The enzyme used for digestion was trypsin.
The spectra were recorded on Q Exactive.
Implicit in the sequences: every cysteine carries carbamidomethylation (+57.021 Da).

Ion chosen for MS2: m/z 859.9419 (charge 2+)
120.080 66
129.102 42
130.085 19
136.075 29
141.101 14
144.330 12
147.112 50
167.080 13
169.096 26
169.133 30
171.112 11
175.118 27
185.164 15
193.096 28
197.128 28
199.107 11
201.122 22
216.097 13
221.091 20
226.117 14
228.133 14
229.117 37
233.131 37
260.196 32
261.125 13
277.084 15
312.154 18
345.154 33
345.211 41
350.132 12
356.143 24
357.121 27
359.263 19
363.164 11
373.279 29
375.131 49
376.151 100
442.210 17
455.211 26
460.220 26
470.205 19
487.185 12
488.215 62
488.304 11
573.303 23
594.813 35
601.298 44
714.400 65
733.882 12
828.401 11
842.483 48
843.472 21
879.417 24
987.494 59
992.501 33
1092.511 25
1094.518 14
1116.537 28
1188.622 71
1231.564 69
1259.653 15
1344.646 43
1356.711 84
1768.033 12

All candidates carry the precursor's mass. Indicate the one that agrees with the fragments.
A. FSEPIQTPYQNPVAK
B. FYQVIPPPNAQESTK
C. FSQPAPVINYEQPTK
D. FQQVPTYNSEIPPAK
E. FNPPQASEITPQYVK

Candidate C.

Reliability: very high
Interpreted peaks:
  147.112 y1
  345.211 y3
  879.417 y7
  992.501 y8
  1188.622 y10
  594.813 y10 2+
  1259.653 y11
  1356.711 y12
  363.164 b3
  460.220 b4
  129.102 y1-H2O
  130.085 y1-NH3
  733.882 y13-H2O 2+
  345.154 b3-H2O
  442.210 b4-H2O
  120.080 imm F
  136.075 imm Y
Probably co-isolated: VEM[+15.9949]IDEGSEPEEVIK [z=2] - b2 229.117, y2 260.196, y3 359.263, b3 376.151, y4 488.304, y6 714.400, y9 987.494, y10 1116.537, y11 1231.564, y12 1344.646